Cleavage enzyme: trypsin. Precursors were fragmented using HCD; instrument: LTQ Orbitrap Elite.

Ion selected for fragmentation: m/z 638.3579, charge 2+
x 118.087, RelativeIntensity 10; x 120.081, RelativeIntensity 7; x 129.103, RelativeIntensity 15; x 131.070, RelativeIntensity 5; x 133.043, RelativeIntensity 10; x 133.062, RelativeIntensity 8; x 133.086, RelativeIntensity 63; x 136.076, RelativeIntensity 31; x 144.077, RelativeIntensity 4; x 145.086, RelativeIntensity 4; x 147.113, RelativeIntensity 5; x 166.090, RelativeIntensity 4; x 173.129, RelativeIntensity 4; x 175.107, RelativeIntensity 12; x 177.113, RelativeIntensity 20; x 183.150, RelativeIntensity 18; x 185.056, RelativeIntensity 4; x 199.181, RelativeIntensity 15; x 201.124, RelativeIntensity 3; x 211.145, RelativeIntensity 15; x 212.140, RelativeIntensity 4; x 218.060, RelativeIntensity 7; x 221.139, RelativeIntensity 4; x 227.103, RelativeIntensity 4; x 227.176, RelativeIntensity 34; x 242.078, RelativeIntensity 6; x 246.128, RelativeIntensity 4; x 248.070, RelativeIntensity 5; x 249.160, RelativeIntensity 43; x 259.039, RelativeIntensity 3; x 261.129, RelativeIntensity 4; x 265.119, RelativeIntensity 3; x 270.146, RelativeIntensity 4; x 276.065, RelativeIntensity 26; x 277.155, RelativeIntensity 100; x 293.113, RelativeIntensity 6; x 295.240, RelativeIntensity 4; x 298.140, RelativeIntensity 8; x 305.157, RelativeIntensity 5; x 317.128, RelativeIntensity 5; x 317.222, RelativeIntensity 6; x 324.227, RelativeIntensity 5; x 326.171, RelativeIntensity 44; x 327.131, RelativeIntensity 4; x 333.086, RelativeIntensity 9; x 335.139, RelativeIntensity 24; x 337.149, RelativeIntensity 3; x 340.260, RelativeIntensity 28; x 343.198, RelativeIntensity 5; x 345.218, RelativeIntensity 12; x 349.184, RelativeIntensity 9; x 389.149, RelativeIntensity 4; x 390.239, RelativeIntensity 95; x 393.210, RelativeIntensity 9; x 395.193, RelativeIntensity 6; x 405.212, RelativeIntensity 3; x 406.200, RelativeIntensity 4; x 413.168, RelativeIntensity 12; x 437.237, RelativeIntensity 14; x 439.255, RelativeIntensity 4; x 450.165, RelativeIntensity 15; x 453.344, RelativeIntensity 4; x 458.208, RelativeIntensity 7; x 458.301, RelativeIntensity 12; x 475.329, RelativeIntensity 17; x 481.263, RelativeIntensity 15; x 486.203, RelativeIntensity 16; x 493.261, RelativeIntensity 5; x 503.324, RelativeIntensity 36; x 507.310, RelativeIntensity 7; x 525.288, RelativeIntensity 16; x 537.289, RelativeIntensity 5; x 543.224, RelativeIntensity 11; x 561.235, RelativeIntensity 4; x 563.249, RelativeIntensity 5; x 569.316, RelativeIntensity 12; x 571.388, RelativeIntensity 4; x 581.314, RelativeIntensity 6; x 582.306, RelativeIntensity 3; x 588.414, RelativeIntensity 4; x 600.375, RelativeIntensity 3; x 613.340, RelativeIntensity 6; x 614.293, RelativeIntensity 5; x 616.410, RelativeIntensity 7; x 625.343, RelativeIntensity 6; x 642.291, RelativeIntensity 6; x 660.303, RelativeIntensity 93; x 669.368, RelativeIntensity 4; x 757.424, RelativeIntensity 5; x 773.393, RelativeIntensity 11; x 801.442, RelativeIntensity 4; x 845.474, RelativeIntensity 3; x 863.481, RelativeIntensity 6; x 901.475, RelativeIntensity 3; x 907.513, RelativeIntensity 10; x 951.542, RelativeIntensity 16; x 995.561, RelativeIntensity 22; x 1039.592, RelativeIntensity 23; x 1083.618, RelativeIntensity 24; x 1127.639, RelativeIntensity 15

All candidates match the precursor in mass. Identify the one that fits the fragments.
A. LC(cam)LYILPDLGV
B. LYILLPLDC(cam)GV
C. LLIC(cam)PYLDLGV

Option B. The b and y ion matches total 2 for A, 11 for B and 4 for C.

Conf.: 99%
What each peak is: b2 (277.155); b3 (390.239); y6 (660.303); internal-PLD (326.171); a2 (249.160); b4 (503.324); imm. Y (136.076); internal-ILL (340.260); y3 (335.139); a4 (475.329); internal-PLDC(cam) (486.203); y4 (450.165); y2 (175.107); y7 (773.393); internal-PLDC(cam)G (543.224); y1 (118.087); imm. C(cam) (133.043); internal-DC(cam)G (333.086); b5 (616.410); y6-H2O (642.291); y3-H2O (317.128); y5 (563.249); internal-LLP (324.227); a5 (588.414); internal-LDC(cam) (389.149); internal-LPLD (439.255)